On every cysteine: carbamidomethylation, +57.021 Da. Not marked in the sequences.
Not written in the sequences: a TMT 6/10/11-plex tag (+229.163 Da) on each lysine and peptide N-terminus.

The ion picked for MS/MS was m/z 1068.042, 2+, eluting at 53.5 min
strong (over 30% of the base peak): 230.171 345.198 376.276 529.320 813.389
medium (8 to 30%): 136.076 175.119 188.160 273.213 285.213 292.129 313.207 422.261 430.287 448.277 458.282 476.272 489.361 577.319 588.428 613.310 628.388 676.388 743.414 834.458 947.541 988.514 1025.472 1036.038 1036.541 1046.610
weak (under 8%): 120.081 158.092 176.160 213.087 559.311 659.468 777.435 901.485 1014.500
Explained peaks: y1 = 175.12, y4 = 613.31, y6 = 813.39, y8 = 1025.47, y1-NH3 = 158.09, b2-CH4SO = 476.27, b3-CH4SO = 577.32, b4-CH4SO = 676.39, b5-CH4SO = 777.44, b6-CH4SO = 834.46, b7-CH4SO = 947.54, b8-CH4SO = 1046.61, prec-CH4SO^2+ = 1036.04, immonium F = 120.08, immonium Y = 136.08, cleaved tag = 230.17, prec-CH4SO^2+ 13C = 1036.54
Call: M(+15.99)YTVTGLVPDAEYQFR, 70%
Observed mass: 2134.069 Da

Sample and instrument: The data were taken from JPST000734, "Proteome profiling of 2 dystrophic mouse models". Sample origin: Mus musculus. Experimental condition: strain: C57BL/6 background; material: tibialis anterior muscle; health: mixed: healthy and Duchenne muscular dystrophy models; multiplexed genotypes: wild type, mdx, mdx52 (3 mice each); fraction: IEF fraction 41. Digest: trypsin. Acquisition details: instrument Q Exactive, fragmentation HCD.